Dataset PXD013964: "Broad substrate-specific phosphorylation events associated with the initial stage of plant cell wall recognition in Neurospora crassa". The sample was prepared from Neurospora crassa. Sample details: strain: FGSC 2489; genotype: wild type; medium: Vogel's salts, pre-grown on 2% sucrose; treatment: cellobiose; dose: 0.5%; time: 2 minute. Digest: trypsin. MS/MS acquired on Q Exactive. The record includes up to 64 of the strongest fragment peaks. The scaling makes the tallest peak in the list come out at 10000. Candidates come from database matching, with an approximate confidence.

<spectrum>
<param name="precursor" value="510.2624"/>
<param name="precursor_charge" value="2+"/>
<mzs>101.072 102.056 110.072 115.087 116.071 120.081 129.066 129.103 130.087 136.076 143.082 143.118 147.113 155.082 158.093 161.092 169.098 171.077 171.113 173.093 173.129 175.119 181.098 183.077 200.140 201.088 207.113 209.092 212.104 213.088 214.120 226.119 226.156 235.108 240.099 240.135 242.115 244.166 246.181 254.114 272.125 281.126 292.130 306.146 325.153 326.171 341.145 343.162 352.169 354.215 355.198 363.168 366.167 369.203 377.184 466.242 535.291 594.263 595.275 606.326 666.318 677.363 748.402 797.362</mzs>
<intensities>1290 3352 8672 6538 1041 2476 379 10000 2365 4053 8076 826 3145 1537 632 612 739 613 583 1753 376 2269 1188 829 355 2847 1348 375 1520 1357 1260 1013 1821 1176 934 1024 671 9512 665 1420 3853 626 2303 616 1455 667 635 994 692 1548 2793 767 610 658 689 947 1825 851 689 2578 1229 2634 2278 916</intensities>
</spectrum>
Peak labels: 101.072 [Imm-Q]; 102.056 [Imm-E]; 115.087 [a2+]; 129.103 [y1-H2O+]; 130.087 [y1-NH3+]; 136.076 [Imm-Y]; 143.082 [b2+]; 147.113 [y1+]; 173.093 [int. AE-CO]; 183.077 [int. AE-H2O]; 201.088 [int. AE]; 207.113 [int. AY-CO]; 214.120 [int. AAA]; 226.119 [int. QP]; 226.156 [y2-H2O+]; 235.108 [int. AY]; 244.166 [y2+]; 254.114 [b3-H2O+]; 272.125 [b3+]; 292.130 [int. YQ]; 306.146 [int. AAY]; 325.153 [b4-H2O+]; 343.162 [b4+]; 354.215 [y3-H2O+]; 355.198 [y3-NH3+]; 363.168 [int. AYQ]; 377.184 [int. AAAY]; 535.291 [y4+]; 606.326 [y5+]; 677.363 [y6+]; 748.402 [y7+]
Assignment: AAEAAAYQPK
P(correct): 0.99
Mods: none | Calculated monoisotopic mass: 1018.5084 Da | Error: +1.8 ppm | Explained intensity: 70% | Source protein: Plasma membrane ATPase (pma-1, P07038) | Protein positions: 25-34 | Species: Neurospora crassa | Neutral mass: 1018.510 Da